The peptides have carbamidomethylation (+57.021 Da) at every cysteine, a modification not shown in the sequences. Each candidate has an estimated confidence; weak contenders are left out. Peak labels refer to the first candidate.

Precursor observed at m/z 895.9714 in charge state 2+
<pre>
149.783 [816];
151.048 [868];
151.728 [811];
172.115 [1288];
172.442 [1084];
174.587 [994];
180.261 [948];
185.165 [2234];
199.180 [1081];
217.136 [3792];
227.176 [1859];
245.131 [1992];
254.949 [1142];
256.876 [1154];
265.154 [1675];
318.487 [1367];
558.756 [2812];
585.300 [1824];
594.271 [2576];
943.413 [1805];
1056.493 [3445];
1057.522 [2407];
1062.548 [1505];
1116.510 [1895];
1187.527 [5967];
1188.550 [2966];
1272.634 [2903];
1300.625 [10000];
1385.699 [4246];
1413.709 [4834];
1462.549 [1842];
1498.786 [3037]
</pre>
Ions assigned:
int LL-CO	199.18
a(2)	217.14
int LL	227.18
b(2)	245.13
y(2)	265.15
b(9)++	558.76
b(10)++	594.27
b(9)	1116.51
b(10)	1187.53
a(11)	1272.63
b(11)	1300.63
b(12)	1413.71
Peptide candidates:
1. MLNEDELRDALLLVF - 85%
2. anything else - 15%
Calculated monoisotopic mass: 1789.9284 Da
Error: -0.1 ppm
Intensity explained: 54%
Backbone bonds with an ion: 6 of 14

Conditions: The sample was taken from Madurella mycetomatis. Experimental condition: strain: MM55; material: mycelia; treatment: iron limitation; time: 7 days; medium: iron-deplete yeast nitrogen base with glucose and glutamine, pH 6.5; extract: SDS lysate, FASP tryptic digest. The digesting enzyme was trypsin. Setup: Q Exactive, HCD.